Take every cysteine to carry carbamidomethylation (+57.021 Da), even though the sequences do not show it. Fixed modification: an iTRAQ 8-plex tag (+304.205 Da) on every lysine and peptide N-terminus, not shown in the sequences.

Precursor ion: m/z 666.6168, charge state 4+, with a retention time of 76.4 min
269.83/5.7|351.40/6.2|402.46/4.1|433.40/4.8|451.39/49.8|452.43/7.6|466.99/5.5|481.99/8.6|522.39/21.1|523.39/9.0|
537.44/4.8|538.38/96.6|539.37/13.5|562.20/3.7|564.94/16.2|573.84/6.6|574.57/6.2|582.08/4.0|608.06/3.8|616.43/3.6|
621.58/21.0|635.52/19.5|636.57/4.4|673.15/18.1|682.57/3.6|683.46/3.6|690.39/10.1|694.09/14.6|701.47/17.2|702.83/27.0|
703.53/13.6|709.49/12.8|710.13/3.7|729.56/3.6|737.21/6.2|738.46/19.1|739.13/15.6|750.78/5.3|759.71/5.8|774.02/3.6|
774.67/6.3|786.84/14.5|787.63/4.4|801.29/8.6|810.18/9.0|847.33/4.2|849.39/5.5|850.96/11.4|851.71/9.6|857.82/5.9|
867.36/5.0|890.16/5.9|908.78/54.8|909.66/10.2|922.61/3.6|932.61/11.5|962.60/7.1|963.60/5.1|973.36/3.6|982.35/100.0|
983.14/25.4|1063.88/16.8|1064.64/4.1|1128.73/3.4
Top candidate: QEQLELTLGRVEDFYSK
Estimated confidence: almost certain, 99%
Elemental formula: C105[13C]14H191N29[15N]2O37
Calculated monoisotopic mass: 2662.4428 Da
Precursor mass error: -1.7 ppm
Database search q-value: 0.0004
Residues the ladder does not order: Q1-Q3, L4-E5, G9-R10
Peak labels: y1 +K = 451.39, y2 +S = 538.38, y2++ = 269.83, y3 +Y = 701.47, y3++ = 351.40, y9++ = 702.83, y10++ +L = 759.71, y11++ +T = 810.18, b3 +QEQ = 690.39, b5 +LE = 932.61, b10++ = 737.21, b11++ +V = 786.84, b12++ +E = 850.96, b13++ +D = 908.78, b14++ +F = 982.35, b15++ +Y = 1063.88, y3-H2O = 683.46, y9-H2O++ = 694.09, b7-H2O = 1128.73, b8-H2O++ = 621.58, y1 13C = 452.43, y2 13C = 539.37

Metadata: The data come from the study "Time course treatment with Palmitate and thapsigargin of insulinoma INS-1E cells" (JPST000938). Sample organism: Rattus rattus. Conditions of this sample: material: INS-1E insulinoma cells; strain: INS-1E. The protease here was trypsin. Acquired on LTQ Orbitrap Velos with CID. Expect fragment mass errors of up to 0.5 m/z.